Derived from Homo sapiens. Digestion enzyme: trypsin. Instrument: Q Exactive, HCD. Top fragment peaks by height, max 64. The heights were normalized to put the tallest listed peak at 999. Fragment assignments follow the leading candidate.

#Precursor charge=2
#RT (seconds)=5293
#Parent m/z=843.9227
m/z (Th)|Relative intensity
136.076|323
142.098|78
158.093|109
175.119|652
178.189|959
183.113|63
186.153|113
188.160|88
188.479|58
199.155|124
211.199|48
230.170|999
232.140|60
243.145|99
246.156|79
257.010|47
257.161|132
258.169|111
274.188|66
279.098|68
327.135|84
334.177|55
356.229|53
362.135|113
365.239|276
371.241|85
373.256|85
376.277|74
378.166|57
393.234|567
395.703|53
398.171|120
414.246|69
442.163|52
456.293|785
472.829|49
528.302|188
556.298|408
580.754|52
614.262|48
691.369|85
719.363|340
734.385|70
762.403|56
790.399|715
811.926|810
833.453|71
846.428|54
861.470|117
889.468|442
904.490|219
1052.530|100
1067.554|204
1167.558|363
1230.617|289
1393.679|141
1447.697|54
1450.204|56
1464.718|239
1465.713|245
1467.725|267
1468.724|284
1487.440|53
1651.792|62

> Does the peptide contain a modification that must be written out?
Yes; a TMT 6/10/11-plex tag on the N-terminus and oxidation on M8.

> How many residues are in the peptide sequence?
11 amino acid residues.

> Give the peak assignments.
230.170 = cleaved tag; 811.926 = precursor-CH4SO++; 456.293 = y4-CH4SO+; 790.399 = b4+; 175.119 = y1+; 393.234 = b1+; 889.468 = b5+; 556.298 = b2+; 1167.558 = b7+; 719.363 = b3+; 136.076 = immonium Y; 1230.617 = y10-CH4SO+; 365.239 = a1+; 904.490 = y8-CH4SO+; 1067.554 = y9-CH4SO+; 528.302 = a2+; 257.161 = y2-NH3+; 398.171 = YYA internal; 861.470 = a5+; 158.093 = y1-NH3+; 1052.530 = b6+; 691.369 = a3+; 373.256 = y3+; 833.453 = y7-CH4SO+; 734.385 = y6-CH4SO+; 274.188 = y2+; 378.166 = VYD internal; 762.403 = a4+; 334.177 = YAV internal; 356.229 = y3-NH3+

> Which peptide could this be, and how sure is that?
[TMT6plex]-YYYAVYDM[Oxidation]VVR
Probability: 99%